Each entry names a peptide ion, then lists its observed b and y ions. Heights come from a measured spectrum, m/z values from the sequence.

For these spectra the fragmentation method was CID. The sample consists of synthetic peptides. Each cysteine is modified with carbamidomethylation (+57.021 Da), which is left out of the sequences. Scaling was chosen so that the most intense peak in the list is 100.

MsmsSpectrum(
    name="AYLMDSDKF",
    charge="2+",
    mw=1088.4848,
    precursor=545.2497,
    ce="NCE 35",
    mz=[166.09, 235.11, 294.18, 306.14, 348.19, 409.21, 428.20, 462.71, 479.23, 496.24, 594.26, 611.27, 681.29, 742.31, 796.32, 855.39, 924.41, 1018.46],
    rel_int=[32, 6, 6, 2, 2, 5, 23, 100, 25, 7, 3, 3, 4, 1, 10, 18, 58, 1],
    annotation=["y1", "b2", "y2", "y5++", "b3", "y3", "y7++", "b8++", "b4", "y4", "b5", "y5", "b6", "y6", "b7", "y7", "b8", "y8"]
)

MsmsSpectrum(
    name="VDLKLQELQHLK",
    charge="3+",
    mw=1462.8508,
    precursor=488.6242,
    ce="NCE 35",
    mz=[147.11, 199.13, 215.10, 260.20, 263.16, 285.19, 319.70, 328.19, 349.22, 384.22, 397.26, 413.74, 448.25, 456.28, 470.28, 504.80, 525.31, 534.31, 568.84, 569.37, 602.84, 638.40, 659.38, 682.90, 697.42, 767.44, 826.47, 895.50, 939.55, 1008.58, 1067.61, 1136.68, 1204.67],
    rel_int=[1, 1, 10, 2, 1, 1, 4, 1, 1, 1, 3, 2, 1, 4, 2, 2, 6, 1, 14, 14, 3, 5, 5, 100, 1, 3, 4, 1, 1, 2, 1, 1, 1],
    annotation=["y1", "y3++", "b2", "y2", "y4++", "b5++", "y5++", "b3", "b6++", "y6++", "y3", "b7++", "y7++", "b4", "b8++", "y8++", "y4", "b9++", "y9++", "b5", "b10++", "y5", "b11++", "y11++", "b6", "y6", "b7", "y7", "b8", "y8", "b9", "y9", "b10"]
)

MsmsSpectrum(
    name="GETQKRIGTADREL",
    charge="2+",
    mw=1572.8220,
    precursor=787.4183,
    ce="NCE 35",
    mz=[261.14, 288.12, 381.19, 407.23, 416.18, 417.25, 486.27, 515.79, 521.79, 532.27, 544.27, 579.30, 579.83, 603.31, 643.86, 657.35, 694.39, 700.37, 704.36, 721.87, 758.91, 761.38, 813.46, 870.48, 874.46, 971.53, 1030.56, 1042.56, 1157.59, 1158.66],
    rel_int=[1, 1, 1, 1, 1, 40, 3, 4, 1, 3, 1, 2, 4, 3, 4, 16, 100, 6, 2, 29, 2, 16, 2, 1, 14, 5, 1, 2, 58, 31],
    annotation=["y2", "b3", "y7++", "b7++", "b4", "y3", "b9++", "y9++", "b10++", "y4", "b5", "b11++", "y10++", "y5", "y11++", "b12++", "y12++", "b6", "y6", "b13++", "y13++", "y7", "b7", "b8", "y8", "b9", "y9", "b10", "b11", "y10"]
)